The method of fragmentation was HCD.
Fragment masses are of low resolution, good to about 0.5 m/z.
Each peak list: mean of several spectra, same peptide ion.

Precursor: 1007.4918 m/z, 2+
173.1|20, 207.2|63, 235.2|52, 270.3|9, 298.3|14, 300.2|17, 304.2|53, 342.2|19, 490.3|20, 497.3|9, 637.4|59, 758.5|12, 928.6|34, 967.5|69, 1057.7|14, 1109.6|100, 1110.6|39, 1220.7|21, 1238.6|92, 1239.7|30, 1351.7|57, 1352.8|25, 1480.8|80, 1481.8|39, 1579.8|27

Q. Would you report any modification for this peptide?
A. Negative.

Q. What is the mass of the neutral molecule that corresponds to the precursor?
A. 2012.969 Da, found by subtracting 1.00728 from the m/z and multiplying the difference by 2.

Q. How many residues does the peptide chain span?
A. Residue count: 18.

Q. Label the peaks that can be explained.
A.
490.3: y4
637.4: y5 +F
967.5: y8 +TND
1109.6: y10 +AA
1238.6: y11 +E
1351.7: y12 +L
1480.8: y13 +E
1579.8: y14 +V
235.2: b2 +SF
1220.7: y11-H2O
304.2: b3-H2O
758.5: b7-H2O
207.2: a2
1110.6: y10 13C
1239.7: y11 13C
1352.8: y12 13C
1481.8: y13 13C

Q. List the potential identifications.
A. SFSLVELEAATNDFEVSR
Probability correct: 0.99

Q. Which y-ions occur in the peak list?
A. y4, y5, y8, y10, y11, y12, y13 and y14.